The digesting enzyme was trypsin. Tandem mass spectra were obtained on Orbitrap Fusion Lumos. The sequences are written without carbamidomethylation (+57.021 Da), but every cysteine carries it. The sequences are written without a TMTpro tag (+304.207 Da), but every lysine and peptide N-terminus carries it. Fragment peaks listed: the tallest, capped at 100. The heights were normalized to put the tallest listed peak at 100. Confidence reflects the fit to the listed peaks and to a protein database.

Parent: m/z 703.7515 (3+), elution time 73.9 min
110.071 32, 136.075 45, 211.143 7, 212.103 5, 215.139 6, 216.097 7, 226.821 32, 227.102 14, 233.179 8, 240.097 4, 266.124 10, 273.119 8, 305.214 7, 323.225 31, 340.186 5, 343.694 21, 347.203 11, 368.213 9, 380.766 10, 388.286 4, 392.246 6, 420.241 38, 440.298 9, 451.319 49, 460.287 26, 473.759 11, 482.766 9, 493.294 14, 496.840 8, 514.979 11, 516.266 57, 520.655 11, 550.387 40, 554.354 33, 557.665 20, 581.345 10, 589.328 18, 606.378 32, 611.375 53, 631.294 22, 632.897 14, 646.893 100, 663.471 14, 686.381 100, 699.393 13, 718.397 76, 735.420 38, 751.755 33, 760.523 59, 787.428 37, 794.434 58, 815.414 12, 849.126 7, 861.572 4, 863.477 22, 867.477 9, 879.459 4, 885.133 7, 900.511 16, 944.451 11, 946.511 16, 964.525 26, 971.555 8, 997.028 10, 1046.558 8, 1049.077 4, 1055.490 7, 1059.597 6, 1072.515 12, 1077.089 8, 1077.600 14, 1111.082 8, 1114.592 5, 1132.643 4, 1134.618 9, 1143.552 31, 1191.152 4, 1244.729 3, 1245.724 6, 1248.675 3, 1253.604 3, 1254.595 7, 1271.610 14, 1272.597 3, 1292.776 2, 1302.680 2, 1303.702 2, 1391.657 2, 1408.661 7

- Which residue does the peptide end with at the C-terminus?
  K, that is, lysine.

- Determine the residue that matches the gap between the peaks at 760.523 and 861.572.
  Delta = 101.049; match: threonine (T) (residue mass 101.048).

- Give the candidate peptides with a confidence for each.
  STLEQTIGNTPLVK (high, 99%)

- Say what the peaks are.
  451.319 -> y1 | 550.387 -> y2 | 663.471 -> y3 | 760.523 -> y4 | 380.766 -> y4^2 | 861.572 -> y5 | 392.246 -> b1 | 493.294 -> b2 | 606.378 -> b3 | 735.420 -> b4 | 863.477 -> b5 | 964.525 -> b6 | 1077.600 -> b7 | 1248.675 -> b9 | 946.511 -> b6-H2O | 1059.597 -> b7-H2O | 273.119 -> internal GNT | 305.214 -> intact tag

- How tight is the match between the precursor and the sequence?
  The m/z calculates to 703.7519, so the error is -0.5 ppm.